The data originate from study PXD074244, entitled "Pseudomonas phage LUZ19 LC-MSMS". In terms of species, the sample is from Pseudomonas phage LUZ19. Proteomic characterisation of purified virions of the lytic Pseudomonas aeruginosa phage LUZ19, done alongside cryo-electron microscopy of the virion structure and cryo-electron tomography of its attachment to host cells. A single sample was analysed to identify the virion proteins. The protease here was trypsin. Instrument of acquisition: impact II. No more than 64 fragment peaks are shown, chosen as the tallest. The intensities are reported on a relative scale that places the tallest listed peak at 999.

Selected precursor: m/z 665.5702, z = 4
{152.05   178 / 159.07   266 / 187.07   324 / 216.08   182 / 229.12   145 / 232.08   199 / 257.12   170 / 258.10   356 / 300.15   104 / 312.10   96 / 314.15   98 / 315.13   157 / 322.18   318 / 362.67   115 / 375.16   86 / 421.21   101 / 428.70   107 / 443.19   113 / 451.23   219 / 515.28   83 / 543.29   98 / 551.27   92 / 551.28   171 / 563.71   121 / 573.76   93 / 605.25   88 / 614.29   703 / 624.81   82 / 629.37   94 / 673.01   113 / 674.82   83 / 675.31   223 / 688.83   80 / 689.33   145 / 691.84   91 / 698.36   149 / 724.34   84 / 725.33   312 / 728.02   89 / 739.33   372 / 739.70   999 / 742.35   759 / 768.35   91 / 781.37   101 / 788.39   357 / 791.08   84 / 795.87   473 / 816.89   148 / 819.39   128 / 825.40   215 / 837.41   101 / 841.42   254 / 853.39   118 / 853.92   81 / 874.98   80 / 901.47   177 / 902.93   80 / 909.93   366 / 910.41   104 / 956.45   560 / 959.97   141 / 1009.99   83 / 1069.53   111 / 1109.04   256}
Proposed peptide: DAAGQPTTLVVAADEILDVQYEFR with a potassium ion in place of a proton (+37.956 Da) (unlocalised)
Est. probability: 0.90
From protein: Tail fibre protein (gp40, A9J7D0)
Protein positions: 144-167
Measured neutral mass: 2658.252 Da
Assigned peaks: b8 = 742.35, y4 = 614.29, y7 = 956.45, b3 = 258.10, y2 = 322.18, y5-NH3 = 725.33, y19 2+ = 1109.04, y6 = 841.42, y10 2+ = 675.31, y3 = 451.23, b4 = 315.13, LD internal = 229.12, y14 2+ = 853.39, y5-H2O 2+ = 362.67, b5 = 443.19, y8 = 1069.53, b9-H2O = 837.41, y6 2+ = 421.21, y12 2+ = 768.35, b8-H2O = 724.34, y17 2+ = 1009.99, y15 2+ = 902.93